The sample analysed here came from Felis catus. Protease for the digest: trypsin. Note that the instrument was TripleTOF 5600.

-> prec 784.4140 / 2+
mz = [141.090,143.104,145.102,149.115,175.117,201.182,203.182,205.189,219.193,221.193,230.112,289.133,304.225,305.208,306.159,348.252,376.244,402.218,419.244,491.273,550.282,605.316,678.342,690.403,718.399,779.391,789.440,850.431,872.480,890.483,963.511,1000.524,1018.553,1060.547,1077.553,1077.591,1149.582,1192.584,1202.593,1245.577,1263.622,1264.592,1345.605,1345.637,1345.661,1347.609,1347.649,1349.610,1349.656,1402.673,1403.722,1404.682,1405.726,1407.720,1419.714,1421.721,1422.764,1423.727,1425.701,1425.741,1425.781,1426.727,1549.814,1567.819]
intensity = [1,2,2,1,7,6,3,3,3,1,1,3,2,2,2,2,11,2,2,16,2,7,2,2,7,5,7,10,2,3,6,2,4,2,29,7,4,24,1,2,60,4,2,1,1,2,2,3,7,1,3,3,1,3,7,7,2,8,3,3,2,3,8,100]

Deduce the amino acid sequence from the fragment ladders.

Converting the precursor at m/z 784.4140 (2+) to neutral mass gives 1566.813 Da.

Start at 19.018 (water plus a proton) and follow the y series from the C-terminus:
y1 175.117: +156.099 = R
y2 306.159: +131.042 = M
y3 419.244: +113.085 = L/I
y4 550.282: +131.038 = M
y5 678.342: +128.060 = Q
y6 779.391: +101.049 = T
y7 850.431: +71.040 = A
y8 963.511: +113.080 = L/I
y9 1077.553: +114.042 = N
y10 1192.584: +115.031 = D
Delta mass, final y ion to intact peptide (MH+): 375.24 = A with the terminal +304.21

Starting from a proton (1.007), the b series reads from the N-terminus:
b1 376.244: +375.237 = A with the terminal +304.21
b2 491.273: +115.029 = D
b3 605.316: +114.043 = N
b4 718.399: +113.083 = L/I
b5 789.440: +71.041 = A
b6 890.483: +101.043 = T
b7 1018.553: +128.070 = Q
b8 1149.582: +131.029 = M
Spacing between the final b ion and MH+ minus water: 400.23 = residues left unassigned

Result: [iTRAQ8plex]-ADNLATQMLMR, 1566.816 Da (calculated). The ladders do not distinguish L from I.

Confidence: 0.99
Assigned peaks:
y1 175.117
y2-NH3 289.133
y2 306.159
a1 348.252
b1 376.244
y3-NH3 402.218
y3 419.244
b2 491.273
y4 550.282
b3 605.316
y5 678.342
a4 690.403
b4 718.399
y6 779.391
b5 789.440
y7 850.431
b6-H2O 872.480
b6 890.483
y8 963.511
b7-H2O 1000.524
b7 1018.553
y9-NH3 1060.547
y9 1077.553
b8 1149.582
y10 1192.584
precursor 1567.819